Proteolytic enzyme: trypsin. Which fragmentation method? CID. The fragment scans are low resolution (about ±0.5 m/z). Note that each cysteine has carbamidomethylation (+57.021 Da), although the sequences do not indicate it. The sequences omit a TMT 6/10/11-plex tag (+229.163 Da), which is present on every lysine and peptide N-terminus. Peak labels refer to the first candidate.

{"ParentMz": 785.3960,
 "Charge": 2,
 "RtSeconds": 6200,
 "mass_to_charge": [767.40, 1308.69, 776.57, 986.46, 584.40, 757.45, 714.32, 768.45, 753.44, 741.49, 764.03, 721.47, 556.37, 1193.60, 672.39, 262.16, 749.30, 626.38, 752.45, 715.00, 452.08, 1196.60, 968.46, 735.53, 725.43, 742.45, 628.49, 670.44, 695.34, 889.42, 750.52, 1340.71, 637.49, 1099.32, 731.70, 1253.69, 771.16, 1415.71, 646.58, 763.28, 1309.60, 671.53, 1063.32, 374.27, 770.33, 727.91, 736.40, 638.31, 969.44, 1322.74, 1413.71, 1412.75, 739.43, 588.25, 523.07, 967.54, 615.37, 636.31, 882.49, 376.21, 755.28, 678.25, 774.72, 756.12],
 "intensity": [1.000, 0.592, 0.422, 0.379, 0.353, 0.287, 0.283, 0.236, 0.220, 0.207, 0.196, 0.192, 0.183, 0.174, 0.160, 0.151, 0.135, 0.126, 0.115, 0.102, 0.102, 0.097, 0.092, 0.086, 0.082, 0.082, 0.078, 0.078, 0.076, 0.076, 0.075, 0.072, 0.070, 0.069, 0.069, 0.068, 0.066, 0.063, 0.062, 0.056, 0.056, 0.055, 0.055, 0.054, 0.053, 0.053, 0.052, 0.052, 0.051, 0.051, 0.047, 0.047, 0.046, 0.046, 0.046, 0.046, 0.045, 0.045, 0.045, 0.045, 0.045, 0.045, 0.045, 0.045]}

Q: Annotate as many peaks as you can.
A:
262.16	y2 +SR
678.25	y5 +WDD
735.53	y6 +G
889.42	y8 +PG
986.46	y9 +P
1196.60	y11 +PL
1253.69	y12 +G
374.27	b2 +SG
584.40	b4 +PL
1193.60	b10
1308.69	b11 +D
968.46	y9-H2O
556.37	a4
776.57	p-H2O++
736.40	y6 iso1
1309.60	b11 iso1

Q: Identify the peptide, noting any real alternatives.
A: SGPLPPGGWDDSR
Probability correct: 0.99

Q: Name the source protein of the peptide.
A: Acetyl-coenzyme A transporter 1 (Slc33a1, Q99J27), residues 27 to 39.

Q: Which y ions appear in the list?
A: y2, y5, y6, y8, y9, y11 and y12.